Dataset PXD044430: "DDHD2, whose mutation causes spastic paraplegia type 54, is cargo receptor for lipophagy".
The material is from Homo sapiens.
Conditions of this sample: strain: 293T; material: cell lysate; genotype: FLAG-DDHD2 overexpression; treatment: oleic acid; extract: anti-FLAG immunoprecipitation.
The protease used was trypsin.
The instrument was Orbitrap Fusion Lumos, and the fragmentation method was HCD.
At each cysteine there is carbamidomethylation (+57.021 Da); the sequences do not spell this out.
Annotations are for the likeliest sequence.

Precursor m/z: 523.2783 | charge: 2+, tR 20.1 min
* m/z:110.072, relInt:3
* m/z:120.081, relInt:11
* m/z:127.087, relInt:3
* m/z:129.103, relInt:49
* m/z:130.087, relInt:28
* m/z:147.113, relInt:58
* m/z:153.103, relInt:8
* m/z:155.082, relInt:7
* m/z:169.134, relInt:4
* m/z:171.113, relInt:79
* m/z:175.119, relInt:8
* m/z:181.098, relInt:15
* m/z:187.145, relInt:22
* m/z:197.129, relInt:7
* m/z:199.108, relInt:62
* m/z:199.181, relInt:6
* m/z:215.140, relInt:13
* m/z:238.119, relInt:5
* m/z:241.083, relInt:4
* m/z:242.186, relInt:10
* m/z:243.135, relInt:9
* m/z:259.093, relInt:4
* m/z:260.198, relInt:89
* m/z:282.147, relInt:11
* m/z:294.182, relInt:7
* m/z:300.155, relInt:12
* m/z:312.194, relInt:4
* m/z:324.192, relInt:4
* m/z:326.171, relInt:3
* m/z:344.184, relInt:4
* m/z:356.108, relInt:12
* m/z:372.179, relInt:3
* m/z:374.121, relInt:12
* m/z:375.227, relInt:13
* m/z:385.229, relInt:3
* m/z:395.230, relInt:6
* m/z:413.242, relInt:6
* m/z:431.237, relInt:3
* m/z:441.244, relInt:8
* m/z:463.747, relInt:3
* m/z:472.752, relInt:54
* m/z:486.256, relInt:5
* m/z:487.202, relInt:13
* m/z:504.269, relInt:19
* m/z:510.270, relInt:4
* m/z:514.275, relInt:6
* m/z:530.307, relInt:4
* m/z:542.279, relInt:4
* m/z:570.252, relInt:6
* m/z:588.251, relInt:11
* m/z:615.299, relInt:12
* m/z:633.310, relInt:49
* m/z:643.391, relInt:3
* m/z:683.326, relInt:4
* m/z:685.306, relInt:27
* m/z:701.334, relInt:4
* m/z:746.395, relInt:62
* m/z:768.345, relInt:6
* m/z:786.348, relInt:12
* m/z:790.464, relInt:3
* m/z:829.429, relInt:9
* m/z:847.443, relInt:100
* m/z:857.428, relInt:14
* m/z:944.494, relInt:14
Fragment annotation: 147.113 is y1+ +K; 260.198 is y2+ +L; 375.227 is y3+ +D; 504.269 is y4+ +E; 633.310 is y5+ +E; 746.395 is y6+ +L; 847.443 is y7+ +T; 944.494 is y8+ +P; 472.752 is y8++; 199.108 is b2+ +TP; 300.155 is b3+ +T; 413.242 is b4+ +L; 542.279 is b5+ +E; 786.348 is b7+ +ED; 129.103 is y1-H2O+; 130.087 is y1-NH3+; 242.186 is y2-H2O+; 486.256 is y4-H2O+; 615.299 is y5-H2O+; 829.429 is y7-H2O+; 463.747 is y8-H2O++; 181.098 is b2-H2O+; 282.147 is b3-H2O+; 395.230 is b4-H2O+; 768.345 is b7-H2O+; 171.113 is a2+; 514.275 is precursor-H2O++; 187.145 is internal TL-CO; 197.129 is internal TL-H2O; 215.140 is internal TL; 241.083 is internal EE-H2O; 243.135 is internal LE; 259.093 is internal EE; 294.182 is internal PTL-H2O; 312.194 is internal PTL; 326.171 is internal TLE-H2O; 344.184 is internal TLE; 356.108 is internal EED-H2O; 372.179 is internal LEE; 374.121 is internal EED; 487.202 is internal LEED; 685.306 is internal PTLEED
Proposed sequence: TPTLEEDLK
How sure: high, 99%
Molecular formula: C45H76N10O18
Calculated monoisotopic mass: 1044.5339 Da
Bonds covered: 8 of 8
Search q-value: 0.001
Neutral mass: 1044.542 Da
Specificity: one end was not made by the enzyme